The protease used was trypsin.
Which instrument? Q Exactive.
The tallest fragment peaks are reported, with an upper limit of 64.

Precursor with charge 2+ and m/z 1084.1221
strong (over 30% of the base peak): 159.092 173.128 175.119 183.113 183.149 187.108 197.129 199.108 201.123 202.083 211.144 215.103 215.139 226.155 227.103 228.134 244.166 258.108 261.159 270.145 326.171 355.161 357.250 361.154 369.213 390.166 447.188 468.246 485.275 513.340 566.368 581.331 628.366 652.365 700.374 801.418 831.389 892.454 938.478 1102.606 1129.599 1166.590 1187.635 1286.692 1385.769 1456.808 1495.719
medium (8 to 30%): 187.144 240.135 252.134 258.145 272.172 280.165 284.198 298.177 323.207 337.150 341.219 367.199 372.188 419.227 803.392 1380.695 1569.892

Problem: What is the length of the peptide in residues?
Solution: Residues: 21.

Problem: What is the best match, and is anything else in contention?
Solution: ILNSGLLAVVGPYEIN[Deamidated]GVPLK [98%]

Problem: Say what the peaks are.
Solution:
y(3) +PLK: 357.250
y(5) +GV: 513.340
y(6) +N[Deamidated]: 628.366
y(11): 1187.635
y(12) +V: 1286.692
y(13) +V: 1385.769
y(14) +A: 1456.808
y(15) +L: 1569.892
b(3) +ILN: 341.219
b(5) +SG: 485.275
b(3)-H2O: 323.207
b(5)-NH3: 468.246
b(6)-NH3: 581.331
internal SGL-H2O: 240.135
internal SGL: 258.145
internal GLL: 284.198
internal LNSG: 372.188
internal PYE: 390.166
internal GPYE: 447.188

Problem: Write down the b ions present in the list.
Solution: b3 and b5.

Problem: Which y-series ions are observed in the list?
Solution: y3, y5, y6, y11, y12, y13, y14 and y15.

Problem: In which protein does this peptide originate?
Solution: 60S ribosomal protein L6, putative (PF3D7_1338200, A0A5K1K8V8), residues 77 to 97.

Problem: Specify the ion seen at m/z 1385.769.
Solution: The annotation at m/z 1385.769 is y(13), which stands for the last 13 residues (VVGPYEINGVPLK), charge 1+.